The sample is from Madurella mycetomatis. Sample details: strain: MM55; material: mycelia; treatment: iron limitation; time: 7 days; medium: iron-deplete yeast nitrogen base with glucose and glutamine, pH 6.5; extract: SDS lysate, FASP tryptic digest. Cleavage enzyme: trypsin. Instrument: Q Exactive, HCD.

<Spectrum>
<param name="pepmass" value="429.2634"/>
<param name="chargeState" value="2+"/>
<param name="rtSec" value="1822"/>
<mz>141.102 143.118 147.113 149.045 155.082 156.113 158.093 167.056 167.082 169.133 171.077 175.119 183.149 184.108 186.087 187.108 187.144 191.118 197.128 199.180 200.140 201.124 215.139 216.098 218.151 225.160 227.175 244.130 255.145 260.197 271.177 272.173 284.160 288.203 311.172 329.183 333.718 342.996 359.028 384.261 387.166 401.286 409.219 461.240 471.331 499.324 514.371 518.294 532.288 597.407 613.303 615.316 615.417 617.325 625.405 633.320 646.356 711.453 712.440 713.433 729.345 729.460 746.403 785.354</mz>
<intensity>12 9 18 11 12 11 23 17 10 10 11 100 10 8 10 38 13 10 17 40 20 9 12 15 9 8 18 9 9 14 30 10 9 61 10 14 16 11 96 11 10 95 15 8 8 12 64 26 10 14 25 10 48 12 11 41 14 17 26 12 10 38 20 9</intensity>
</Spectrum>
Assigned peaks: y1 = 175.119, y2 = 288.203, y3 = 401.286, y4 = 514.371, y5 = 615.417, y6 = 729.460, y1-NH3 = 158.093, y2-NH3 = 271.177, y3-NH3 = 384.261, y5-H2O = 597.407, y6-H2O = 711.453, y6-NH3 = 712.440, int. NTL-H2O = 311.172, int. NTL = 329.183
Likeliest peptide: GANTLLLR
Match probability: 99%
Monoisotopic mass: 856.5131 Da; Precursor mass error: -0.9 ppm; Bonds covered: 6 of 7; Taxon: Madurella mycetomatis; Order not shown by the fragments: G1-A2